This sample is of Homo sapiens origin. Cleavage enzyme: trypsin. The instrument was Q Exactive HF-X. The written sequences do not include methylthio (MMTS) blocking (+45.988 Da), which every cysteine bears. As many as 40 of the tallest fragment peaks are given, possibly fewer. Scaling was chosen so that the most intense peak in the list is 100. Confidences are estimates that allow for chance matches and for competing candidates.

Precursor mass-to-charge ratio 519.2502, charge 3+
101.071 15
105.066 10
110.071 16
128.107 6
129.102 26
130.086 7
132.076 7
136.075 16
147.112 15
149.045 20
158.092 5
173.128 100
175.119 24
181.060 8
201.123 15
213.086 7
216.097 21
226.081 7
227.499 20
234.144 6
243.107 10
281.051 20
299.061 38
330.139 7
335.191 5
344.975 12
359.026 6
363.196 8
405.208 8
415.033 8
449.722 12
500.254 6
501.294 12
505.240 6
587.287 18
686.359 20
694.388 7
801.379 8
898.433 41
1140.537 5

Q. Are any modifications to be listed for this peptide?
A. Nope.

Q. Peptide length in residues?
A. The peptide has 14 residues.

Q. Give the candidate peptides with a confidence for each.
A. TVSQNQPDVSHTSR
Confidence: highly likely, 90%

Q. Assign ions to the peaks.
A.
y(1) +R: 175.119
y(3) +TS: 363.196
y(4) +H: 500.254
y(5) +S: 587.287
y(6) +V: 686.359
y(7) +D: 801.379
y(8) +P: 898.433
y(8)++: 449.722
y(10) +NQ: 1140.537
b(2) +TV: 201.123
y(1)-NH3: 158.092
y(9)-NH3++: 505.240
a(2): 173.128
int. PD: 213.086
int. SQ: 216.097
int. QN: 243.107
int. SQN: 330.139
immonium Q: 101.071
immonium H: 110.071

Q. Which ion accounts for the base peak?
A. The peak at m/z 173.128 comes from a(2), that is, the first 2 residues (TV), charge 1+, minus CO.

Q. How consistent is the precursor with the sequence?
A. With a calculated m/z of 519.2535, the error comes to -6.3 ppm.

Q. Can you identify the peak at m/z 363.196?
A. At m/z 363.196 the ion is y(3), which denotes the last 3 residues (TSR), charge 1+.

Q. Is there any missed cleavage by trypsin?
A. No missed sites.